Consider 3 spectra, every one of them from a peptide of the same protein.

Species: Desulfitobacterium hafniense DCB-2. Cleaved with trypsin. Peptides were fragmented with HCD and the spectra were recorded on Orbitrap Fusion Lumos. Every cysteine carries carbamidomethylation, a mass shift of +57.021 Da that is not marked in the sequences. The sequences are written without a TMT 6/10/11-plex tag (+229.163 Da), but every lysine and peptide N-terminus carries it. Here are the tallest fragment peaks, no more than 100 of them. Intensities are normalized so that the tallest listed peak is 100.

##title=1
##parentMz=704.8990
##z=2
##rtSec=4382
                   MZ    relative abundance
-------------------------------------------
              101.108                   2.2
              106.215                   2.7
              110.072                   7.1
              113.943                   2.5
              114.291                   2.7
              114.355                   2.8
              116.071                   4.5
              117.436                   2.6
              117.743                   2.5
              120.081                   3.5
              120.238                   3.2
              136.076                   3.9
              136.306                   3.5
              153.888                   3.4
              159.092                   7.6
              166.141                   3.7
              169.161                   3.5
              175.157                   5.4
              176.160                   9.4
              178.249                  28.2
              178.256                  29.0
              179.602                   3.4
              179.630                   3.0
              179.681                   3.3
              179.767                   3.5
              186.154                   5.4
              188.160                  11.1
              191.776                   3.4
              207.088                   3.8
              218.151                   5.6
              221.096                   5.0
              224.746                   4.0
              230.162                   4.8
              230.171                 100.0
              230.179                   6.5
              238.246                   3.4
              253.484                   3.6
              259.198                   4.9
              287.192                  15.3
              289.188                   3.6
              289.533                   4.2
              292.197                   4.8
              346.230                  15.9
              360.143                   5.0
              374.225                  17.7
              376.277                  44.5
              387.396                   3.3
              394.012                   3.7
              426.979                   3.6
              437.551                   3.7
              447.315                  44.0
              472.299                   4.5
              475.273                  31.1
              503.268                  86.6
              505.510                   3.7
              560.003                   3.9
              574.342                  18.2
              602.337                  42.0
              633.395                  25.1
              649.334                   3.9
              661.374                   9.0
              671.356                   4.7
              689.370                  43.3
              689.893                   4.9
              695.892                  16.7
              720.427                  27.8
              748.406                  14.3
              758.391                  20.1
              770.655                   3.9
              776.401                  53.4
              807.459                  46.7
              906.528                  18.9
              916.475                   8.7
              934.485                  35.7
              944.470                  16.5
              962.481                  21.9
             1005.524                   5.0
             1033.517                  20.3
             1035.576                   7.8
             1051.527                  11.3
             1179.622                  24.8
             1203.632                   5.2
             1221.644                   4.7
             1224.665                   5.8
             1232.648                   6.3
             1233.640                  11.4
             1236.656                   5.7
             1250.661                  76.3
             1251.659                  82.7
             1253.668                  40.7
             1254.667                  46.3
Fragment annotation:
  376.277 y1
  447.315 y2
  633.395 y3
  720.427 y4
  807.459 y5
  906.528 y6
  1035.576 y7
  287.192 b1
  374.225 b2
  503.268 b3
  602.337 b4
  689.370 b5
  776.401 b6
  962.481 b7
  1033.517 b8
  671.356 b5-H2O
  758.391 b6-H2O
  944.470 b7-H2O
  259.198 a1
  346.230 a2
  475.273 a3
  574.342 a4
  661.374 a5
  748.406 a6
  934.485 a7
  1005.524 a8
  695.892 parent-H2O²⁺
  159.092 Imm-W
  230.171 intact tag
Top candidate: GSEVSSWAK - confident, 99%

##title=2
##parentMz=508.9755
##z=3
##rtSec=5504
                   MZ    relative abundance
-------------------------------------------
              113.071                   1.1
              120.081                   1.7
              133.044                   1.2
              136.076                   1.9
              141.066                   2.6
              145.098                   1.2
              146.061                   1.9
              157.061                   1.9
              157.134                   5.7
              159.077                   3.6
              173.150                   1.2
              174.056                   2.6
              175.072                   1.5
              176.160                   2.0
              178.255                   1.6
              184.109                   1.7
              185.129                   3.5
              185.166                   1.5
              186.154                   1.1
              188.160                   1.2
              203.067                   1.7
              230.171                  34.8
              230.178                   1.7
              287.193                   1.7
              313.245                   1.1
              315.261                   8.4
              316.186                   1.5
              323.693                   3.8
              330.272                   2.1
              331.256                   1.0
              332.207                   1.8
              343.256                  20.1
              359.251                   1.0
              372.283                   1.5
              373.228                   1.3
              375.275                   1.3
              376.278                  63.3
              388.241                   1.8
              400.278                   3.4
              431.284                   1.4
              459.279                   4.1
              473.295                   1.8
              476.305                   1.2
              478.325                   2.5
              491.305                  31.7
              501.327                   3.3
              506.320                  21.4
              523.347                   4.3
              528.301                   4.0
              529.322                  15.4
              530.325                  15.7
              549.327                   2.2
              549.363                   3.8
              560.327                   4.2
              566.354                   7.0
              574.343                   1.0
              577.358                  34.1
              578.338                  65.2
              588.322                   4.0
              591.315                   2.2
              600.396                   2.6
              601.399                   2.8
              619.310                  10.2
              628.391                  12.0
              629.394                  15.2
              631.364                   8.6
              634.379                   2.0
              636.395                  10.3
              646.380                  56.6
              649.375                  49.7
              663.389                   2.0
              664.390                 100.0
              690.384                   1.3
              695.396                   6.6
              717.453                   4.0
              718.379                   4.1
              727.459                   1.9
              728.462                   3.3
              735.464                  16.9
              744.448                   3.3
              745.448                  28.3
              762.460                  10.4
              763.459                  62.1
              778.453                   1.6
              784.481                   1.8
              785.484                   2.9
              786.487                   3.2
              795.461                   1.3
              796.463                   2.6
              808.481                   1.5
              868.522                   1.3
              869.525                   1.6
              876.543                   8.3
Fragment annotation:
  376.278 y1
  491.305 y2
  578.338 y3
  649.375 y4
  762.460 y5
  343.256 b1
  506.320 b2
  577.358 b3
  664.390 b4
  763.459 b5
  876.543 b6
  359.251 y1-NH3
  473.295 y2-H2O
  560.327 y3-H2O
  631.364 y4-H2O
  316.186 y4-H2O²⁺
  744.448 y5-H2O
  646.380 b4-H2O
  745.448 b5-H2O
  315.261 a1
  478.325 a2
  549.363 a3
  636.395 a4
  735.464 a5
  141.066 AS-H2O internal
  157.134 LA-CO internal
  159.077 AS internal
  175.072 SD-CO internal
  185.129 LA internal
  203.067 SD internal
  136.076 Imm-Y
  230.171 intact tag
Top candidate: IYASVLASDK - confident, 99%

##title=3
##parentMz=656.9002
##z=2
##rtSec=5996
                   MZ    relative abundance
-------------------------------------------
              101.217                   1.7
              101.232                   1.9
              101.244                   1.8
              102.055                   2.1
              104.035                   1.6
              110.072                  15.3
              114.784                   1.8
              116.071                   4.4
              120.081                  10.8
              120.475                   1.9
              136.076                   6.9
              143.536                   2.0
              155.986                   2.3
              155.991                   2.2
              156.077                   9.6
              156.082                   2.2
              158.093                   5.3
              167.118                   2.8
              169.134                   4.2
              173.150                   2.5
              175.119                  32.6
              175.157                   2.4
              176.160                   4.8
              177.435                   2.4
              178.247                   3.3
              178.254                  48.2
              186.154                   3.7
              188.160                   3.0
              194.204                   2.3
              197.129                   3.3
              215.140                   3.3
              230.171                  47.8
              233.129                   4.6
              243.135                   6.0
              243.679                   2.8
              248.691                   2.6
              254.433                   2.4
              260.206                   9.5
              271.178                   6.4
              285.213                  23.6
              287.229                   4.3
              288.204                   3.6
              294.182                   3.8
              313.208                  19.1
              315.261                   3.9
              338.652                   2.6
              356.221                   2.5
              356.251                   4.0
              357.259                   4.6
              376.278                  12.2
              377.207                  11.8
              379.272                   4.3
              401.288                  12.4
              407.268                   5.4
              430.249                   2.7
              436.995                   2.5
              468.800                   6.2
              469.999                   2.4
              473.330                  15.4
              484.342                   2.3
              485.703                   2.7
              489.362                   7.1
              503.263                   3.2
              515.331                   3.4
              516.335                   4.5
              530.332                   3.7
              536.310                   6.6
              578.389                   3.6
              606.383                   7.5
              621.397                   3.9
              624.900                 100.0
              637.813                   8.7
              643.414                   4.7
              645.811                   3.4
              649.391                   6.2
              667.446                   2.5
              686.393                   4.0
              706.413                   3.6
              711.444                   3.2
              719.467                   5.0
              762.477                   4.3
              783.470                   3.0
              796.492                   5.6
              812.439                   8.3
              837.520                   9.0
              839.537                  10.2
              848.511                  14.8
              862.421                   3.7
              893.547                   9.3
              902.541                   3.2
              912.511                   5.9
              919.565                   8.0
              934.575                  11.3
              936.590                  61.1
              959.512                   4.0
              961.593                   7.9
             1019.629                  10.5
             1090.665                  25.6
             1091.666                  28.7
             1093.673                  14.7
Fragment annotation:
  175.119 y1
  288.204 y2
  401.288 y3
  530.332 y4
  643.414 y5
  839.537 y7
  936.590 y8
  468.800 y8²⁺
  377.207 b1
  783.470 b5
  912.511 b6
  158.093 y1-NH3
  271.178 y2-NH3
  313.208 y5-H2O²⁺
  919.565 y8-NH3
  606.383 b4-CH4SO
  719.467 b5-CH4SO
  848.511 b6-CH4SO
  961.593 b7-CH4SO
  624.900 parent-CH4SO²⁺
  294.182 PPV internal
  356.221 LEL internal
  407.268 PPVL internal
  536.310 PPVLE internal
  649.391 PPVLEL internal
  102.055 Imm-E
  230.171 intact tag
Top candidate: M(+15.99)PPVLELIR - confident, 99%

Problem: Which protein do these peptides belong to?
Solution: Cysteine-rich domain-containing protein (Dhaf_2911, B8FYL1).

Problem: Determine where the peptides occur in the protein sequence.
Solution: MPPVLELIR (18-26), GSEVSSWAK (40-48), IYASVLASDK (109-118).

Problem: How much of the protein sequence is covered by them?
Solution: That is 28 of 339 residues, so 8%.